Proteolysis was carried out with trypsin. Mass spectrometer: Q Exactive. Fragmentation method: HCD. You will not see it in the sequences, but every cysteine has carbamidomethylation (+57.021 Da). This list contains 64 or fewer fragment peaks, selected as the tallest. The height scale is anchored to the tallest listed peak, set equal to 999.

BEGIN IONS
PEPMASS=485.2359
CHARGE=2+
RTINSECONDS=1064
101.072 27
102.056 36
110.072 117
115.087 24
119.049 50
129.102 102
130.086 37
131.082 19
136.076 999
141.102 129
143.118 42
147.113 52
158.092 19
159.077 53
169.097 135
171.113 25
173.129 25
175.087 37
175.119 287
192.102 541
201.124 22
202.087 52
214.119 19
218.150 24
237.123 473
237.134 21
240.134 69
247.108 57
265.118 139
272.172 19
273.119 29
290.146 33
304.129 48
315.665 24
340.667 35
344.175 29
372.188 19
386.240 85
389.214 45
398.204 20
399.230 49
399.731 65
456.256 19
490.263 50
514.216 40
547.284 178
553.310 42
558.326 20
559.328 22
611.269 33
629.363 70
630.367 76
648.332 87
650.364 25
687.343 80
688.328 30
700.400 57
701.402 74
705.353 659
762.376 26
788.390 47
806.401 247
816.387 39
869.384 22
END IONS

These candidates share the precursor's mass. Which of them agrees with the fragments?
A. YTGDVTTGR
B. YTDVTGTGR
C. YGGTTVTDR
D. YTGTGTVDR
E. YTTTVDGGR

Option D. Counting the matched b and y ions gives 5 for A, 4 for B, 4 for C, 9 for D and 4 for E.

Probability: 99%
Fragment matches:
| m/z | ion |
|---|---|
| 175.119 | y1 |
| 290.146 | y2 |
| 389.214 | y3 |
| 490.263 | y4 |
| 547.284 | y5 |
| 648.332 | y6 |
| 705.353 | y7 |
| 806.401 | y8 |
| 265.118 | b2 |
| 158.092 | y1-NH3 |
| 273.119 | y2-NH3 |
| 372.188 | y3-NH3 |
| 315.665 | y6-H2O^2 |
| 687.343 | y7-H2O |
| 688.328 | y7-NH3 |
| 344.175 | y7-H2O^2 |
| 788.390 | y8-H2O |
| 247.108 | b2-H2O |
| 304.129 | b3-H2O |
| 237.123 | a2 |
| 131.082 | int(TG-CO) |
| 159.077 | int(TG) |
| 173.129 | int(TV-CO) |
| 201.124 | int(TV) |
| 136.076 | immonium Y |